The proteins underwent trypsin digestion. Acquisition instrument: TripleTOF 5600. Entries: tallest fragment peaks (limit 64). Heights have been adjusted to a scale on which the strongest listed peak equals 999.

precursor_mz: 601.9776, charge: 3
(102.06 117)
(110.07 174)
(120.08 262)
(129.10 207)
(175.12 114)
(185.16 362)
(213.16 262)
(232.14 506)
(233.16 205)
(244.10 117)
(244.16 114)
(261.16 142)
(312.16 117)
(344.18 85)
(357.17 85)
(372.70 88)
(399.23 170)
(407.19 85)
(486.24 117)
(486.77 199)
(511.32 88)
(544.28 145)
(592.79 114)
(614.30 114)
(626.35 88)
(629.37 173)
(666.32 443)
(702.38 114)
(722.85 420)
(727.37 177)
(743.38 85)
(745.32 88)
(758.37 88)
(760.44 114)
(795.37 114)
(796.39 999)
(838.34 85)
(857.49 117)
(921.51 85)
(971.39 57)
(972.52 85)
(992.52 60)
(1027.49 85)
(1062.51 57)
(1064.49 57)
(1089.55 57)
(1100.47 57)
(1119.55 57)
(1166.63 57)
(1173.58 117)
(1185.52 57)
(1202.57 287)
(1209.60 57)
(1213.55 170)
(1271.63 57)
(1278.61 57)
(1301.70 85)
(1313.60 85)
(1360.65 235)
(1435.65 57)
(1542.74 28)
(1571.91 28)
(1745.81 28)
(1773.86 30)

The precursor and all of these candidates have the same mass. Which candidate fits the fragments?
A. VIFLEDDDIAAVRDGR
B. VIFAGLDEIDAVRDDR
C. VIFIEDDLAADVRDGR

A fits best. The number of matched b and y ions is 11 for A, 3 for B and 9 for C.

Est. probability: 99%
Labelled peaks:
y2 232.14
y7(2+) 372.70
y8 857.49
y9 972.52
y9(2+) 486.77
y10(2+) 544.28
y12(2+) 666.32
y13(2+) 722.85
y14(2+) 796.39
b2 213.16
b11 1202.57
y4-NH3 486.24
y11-H2O(2+) 592.79
y12-H2O 1313.60
a2 185.16
internal-IF-CO 233.16
internal-IF 261.16
imm. F 120.08